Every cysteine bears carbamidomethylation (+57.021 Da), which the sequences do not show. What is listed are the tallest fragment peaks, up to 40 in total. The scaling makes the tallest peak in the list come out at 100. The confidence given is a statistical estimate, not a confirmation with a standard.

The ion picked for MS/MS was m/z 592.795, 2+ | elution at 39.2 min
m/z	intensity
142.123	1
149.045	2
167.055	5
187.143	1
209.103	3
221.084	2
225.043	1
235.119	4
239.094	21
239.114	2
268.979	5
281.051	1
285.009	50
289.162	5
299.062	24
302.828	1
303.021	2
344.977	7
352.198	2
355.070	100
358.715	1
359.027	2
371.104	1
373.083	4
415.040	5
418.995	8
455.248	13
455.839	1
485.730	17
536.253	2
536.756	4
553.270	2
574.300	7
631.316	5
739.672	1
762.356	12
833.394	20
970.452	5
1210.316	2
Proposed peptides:
1. ITHAMNVENR (prob. 0.99)
Chemical formula: C48H81N17O16S
Calculated mass: 1183.5768 Da
Bonds covered: 6 of 9
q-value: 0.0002
From protein: ABC transporter substrate-binding protein (B9G79_02405, A0A1Z3N540)
Taxon: Bdellovibrio bacteriovorus
Interpreted peaks: 833.394 = y7, 485.730 = y8 2+, 762.356 = y6, 289.162 = y2, 970.452 = y8, 631.316 = y5, 352.198 = b3, 536.253 = y9 2+, 187.143 = a2

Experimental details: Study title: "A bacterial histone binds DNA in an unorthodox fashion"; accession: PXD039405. Sample conditions: organism: Bdellovibrio bacteriovorus; material: cells; extract: whole cell extract; method: Q Exactive, HCD, 120 min gradient. The digestion used trypsin. MS2 fragmentation method: HCD.